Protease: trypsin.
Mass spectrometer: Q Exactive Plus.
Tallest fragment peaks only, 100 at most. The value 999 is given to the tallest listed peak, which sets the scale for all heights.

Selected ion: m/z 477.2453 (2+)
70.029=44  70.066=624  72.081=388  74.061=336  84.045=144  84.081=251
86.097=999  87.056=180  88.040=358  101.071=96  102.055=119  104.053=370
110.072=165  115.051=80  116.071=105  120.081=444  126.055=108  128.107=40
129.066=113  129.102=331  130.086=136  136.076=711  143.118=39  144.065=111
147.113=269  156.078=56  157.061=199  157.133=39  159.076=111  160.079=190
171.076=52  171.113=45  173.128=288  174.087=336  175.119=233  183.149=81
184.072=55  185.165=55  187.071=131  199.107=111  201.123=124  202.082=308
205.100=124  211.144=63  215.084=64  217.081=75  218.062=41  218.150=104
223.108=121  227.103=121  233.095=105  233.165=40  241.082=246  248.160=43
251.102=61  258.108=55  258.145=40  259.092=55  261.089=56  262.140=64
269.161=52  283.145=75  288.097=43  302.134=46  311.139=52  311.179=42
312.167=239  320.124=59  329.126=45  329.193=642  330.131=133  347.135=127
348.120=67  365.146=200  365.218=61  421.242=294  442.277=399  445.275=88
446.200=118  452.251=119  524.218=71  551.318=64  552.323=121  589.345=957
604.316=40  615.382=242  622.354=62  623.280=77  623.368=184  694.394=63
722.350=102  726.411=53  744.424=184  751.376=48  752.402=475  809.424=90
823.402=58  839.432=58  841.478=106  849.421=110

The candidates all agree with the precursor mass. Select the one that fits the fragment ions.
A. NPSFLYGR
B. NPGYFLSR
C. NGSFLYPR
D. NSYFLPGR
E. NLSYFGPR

NSYFLPGR, choice D. Matching b and y ions: 4 for A, 2 for B, 2 for C, 9 for D and 3 for E.

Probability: 99%
Fragment matches: 175.119 [y_1], 329.193 [y_3], 442.277 [y_4], 589.345 [y_5], 752.402 [y_6], 839.432 [y_7], 202.082 [b_2], 365.146 [b_3], 722.350 [b_6], 312.167 [y_3-NH3], 184.072 [b_2-H2O], 347.135 [b_3-H2O], 348.120 [b_3-NH3], 87.056 [a_1], 174.087 [a_2], 183.149 [internal LP-CO], 211.144 [internal LP], 223.108 [internal SY-CO], 251.102 [internal SY], 283.145 [internal YF-CO], 311.139 [internal YF], 70.066 [imm P], 86.097 [imm L/I], 120.081 [imm F], 136.076 [imm Y]